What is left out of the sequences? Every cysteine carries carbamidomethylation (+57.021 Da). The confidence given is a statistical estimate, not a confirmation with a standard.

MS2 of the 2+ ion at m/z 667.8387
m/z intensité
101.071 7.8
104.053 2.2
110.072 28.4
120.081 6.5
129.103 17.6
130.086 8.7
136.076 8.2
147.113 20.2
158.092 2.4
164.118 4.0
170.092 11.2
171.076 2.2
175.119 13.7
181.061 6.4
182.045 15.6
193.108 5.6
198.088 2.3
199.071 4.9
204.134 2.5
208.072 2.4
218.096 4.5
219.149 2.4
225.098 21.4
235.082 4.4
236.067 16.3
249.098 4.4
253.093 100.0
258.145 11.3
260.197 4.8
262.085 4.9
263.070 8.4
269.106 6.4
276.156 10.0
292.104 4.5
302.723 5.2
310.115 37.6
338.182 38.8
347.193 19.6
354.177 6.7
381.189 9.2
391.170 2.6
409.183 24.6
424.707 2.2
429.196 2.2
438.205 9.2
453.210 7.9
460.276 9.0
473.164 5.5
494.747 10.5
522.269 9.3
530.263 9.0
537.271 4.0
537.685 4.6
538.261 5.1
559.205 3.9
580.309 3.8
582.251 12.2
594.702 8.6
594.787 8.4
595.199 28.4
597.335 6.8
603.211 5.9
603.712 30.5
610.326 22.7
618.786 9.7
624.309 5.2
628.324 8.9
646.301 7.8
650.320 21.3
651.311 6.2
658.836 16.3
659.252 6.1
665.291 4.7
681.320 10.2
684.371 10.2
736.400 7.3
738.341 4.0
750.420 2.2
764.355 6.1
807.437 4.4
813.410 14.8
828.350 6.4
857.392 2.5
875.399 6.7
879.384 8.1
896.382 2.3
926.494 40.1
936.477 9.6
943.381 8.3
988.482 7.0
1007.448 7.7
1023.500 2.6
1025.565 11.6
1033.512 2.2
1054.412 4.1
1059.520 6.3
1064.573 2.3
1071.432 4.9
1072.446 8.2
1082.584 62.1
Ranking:
* DHGVLESHLAEK (99%)
Chemical formula: C57H91N17O20; Monoisotopic mass: 1333.6626 Da; Precursor error: +0.2 ppm; Intensity explained: 59%; Bonds covered: 11 of 11; From protein: Soluble calcium-activated nucleotidase 1 (CANT1, Q8WVQ1); Precursor neutral mass: 1333.663 Da
Interpreted peaks:
imm. H 110.072
y1-H2O 129.103
y1-NH3 130.086
y1 147.113
a2 225.098
b2-H2O 235.082
b2 253.093
y2-H2O 258.145
y2 276.156
b3-H2O 292.104
b3 310.115
internal SHL 338.182
y3 347.193
a4 381.189
b4-H2O 391.170
b4 409.183
b8-H2O^2+ 429.196
b8^2+ 438.205
y4 460.276
b9^2+ 494.747
b5 522.269
b10^2+ 530.263
y5-NH3 580.309
b11^2+ 594.787
y5 597.335
y11^2+ 610.326
b6 651.311
parent-H2O^2+ 658.836
y6 684.371
b7 738.341
y7 813.410
b8-H2O 857.392
b8 875.399
y8 926.494
b9 988.482
y9 1025.565
b10 1059.520
y10-H2O 1064.573
y10 1082.584

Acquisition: The sample was prepared from Homo sapiens. Proteins were subjected to digestion with trypsin. Fragmentation used: HCD.